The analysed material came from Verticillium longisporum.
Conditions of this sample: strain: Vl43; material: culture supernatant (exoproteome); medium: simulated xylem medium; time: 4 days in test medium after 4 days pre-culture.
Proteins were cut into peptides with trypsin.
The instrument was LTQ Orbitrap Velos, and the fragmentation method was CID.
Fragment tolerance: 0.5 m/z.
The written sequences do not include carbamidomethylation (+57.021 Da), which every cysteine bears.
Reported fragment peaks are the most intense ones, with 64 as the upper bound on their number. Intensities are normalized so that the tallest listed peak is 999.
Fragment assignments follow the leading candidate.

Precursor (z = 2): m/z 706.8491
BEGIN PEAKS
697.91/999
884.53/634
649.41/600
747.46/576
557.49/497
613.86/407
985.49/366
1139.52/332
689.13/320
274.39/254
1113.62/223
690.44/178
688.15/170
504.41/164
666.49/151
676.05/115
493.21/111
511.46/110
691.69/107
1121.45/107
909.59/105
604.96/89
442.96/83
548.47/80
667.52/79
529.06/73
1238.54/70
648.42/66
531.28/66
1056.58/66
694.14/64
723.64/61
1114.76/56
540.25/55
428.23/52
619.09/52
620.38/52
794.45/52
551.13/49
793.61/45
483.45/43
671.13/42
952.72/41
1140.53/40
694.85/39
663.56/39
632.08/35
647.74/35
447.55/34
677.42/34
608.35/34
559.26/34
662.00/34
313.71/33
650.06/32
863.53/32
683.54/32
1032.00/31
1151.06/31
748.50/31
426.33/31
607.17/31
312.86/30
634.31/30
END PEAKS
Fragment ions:
y2 274.39
b5 428.23
y7(2+) 442.96
y8(2+) 493.21
y4 504.41
b6-18 511.46
y10-18(2+) 548.47
y10(2+) 557.49
y11-18(2+) 604.96
y11(2+) 613.86
b7-18 648.42
y12(2+) 649.41
b7 666.49
b7+i 667.52
y5 690.44
p-18(2+) 697.91
y6 747.46
y6+i 748.50
y7 884.53
b9 909.59
y8 985.49
y9 1056.58
y10 1113.62
y10+i 1114.76
b11-18 1121.45
b11 1139.52
b11+i 1140.53
b12 1238.54
ID: DALGATHGWTEVR - 99%
Chemical formula: C61H93N19O20 | Calculated monoisotopic mass: 1411.6844 Da | Mass error: -0.6 ppm | Bonds covered: 11 of 12 | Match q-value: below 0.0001